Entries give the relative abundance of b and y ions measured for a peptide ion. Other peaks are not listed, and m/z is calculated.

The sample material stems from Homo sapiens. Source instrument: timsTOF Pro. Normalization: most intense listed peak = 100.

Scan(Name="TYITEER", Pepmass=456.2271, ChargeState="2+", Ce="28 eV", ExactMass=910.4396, mz=[304.162, 433.204, 534.252, 647.336, 810.399], intensity=[31, 15, 48, 100, 19], label=["y2", "y3", "y4", "y5", "y6"])

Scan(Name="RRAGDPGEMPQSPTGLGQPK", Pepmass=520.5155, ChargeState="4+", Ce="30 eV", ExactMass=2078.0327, mz=[372.224, 399.229, 420.210, 442.745, 485.730, 534.256, 542.330, 556.295, 598.285, 599.351, 700.399, 762.380, 797.452, 839.412, 884.484, 970.452], intensity=[31, 22, 52, 40, 45, 38, 42, 34, 100, 31, 38, 10, 9, 19, 28, 20], label=["y3", "y8²⁺", "b8²⁺", "y9²⁺", "b9²⁺", "b10²⁺", "y5", "b5", "b11²⁺", "y6", "y7", "y15²⁺", "y8", "b8", "y9", "b9"])

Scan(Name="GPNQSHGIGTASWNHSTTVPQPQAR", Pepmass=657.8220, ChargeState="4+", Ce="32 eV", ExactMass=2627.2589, mz=[246.156, 348.693, 374.215, 397.183, 471.267, 484.215, 510.746, 599.326, 621.274, 678.295, 696.379, 704.324, 772.853, 791.379, 795.447, 804.898, 848.401, 866.893, 896.495, 917.417, 949.449, 966.951, 997.543, 1020.486, 1084.575], intensity=[34, 29, 27, 22, 100, 32, 30, 38, 19, 17, 42, 30, 34, 18, 27, 26, 3, 26, 18, 28, 15, 21, 17, 16, 10], label=["y2", "y6²⁺", "y3", "b4", "y4", "b5", "b11²⁺", "y5", "b6", "b7", "y6", "b14²⁺", "b15²⁺", "b8", "y7", "y14²⁺", "b9", "b17²⁺", "y8", "b18²⁺", "b10", "b19²⁺", "y9", "b11", "y10"])